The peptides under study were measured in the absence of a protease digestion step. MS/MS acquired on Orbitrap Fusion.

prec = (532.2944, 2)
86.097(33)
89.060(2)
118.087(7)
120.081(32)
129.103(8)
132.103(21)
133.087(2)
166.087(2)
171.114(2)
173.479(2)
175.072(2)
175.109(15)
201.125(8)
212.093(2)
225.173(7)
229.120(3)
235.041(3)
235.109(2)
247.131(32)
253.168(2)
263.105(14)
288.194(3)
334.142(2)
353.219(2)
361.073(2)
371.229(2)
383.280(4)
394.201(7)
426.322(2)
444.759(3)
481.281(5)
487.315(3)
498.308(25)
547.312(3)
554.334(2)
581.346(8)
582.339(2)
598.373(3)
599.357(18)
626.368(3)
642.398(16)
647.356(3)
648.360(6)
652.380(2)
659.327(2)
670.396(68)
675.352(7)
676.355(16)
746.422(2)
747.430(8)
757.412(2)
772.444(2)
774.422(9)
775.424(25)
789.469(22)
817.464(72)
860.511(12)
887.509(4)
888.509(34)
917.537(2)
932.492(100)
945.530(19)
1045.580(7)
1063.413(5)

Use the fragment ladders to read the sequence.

Precursor at m/z 532.2944 and 2+, hence neutral mass 1062.574 Da.

y series, C-terminal end first, starting from the mass of water plus a proton (19.018):
y1 132.103: +113.085 = L/I
y2 247.131: +115.028 = D
y3 394.201: +147.070 = F
The last y ion falls 669.38 short of MH+, which corresponds to a stretch that the mass alone does not identify

Take a proton (1.007) as the start and read the b series from the N-terminus:
b? 383.280: +382.273 = a stretch that the mass alone does not identify
b? 498.308: +115.028 = D
b? 599.357: +101.049 = T
b? 670.396: +71.039 = A
b? 817.464: +147.068 = F
b? 932.492: +115.028 = D
Taking water and the last b ion from MH+ leaves 113.08 = L/I

Sequence with mass gaps: (382.273 Da)DTAFDL. L stands for leucine or isoleucine, which have the same mass.

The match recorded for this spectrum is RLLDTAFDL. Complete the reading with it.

RLL accounts for the 382.273 gap (calc. 382.269).
Peptide mass: 1062.571 Da (calculated).

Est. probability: 0.99
Interpreted peaks:
132.10 → y1
247.13 → y2
394.20 → y3
383.28 → b3
498.31 → b4
599.36 → b5
670.40 → b6
817.46 → b7
932.49 → b8
229.12 → y2-H2O
253.17 → b2-NH3
481.28 → b4-NH3
581.35 → b5-H2O
652.38 → b6-H2O
642.40 → a6
789.47 → a7
235.11 → FD-CO internal
263.11 → FD internal
334.14 → AFD internal
86.10 → imm L/I
120.08 → imm F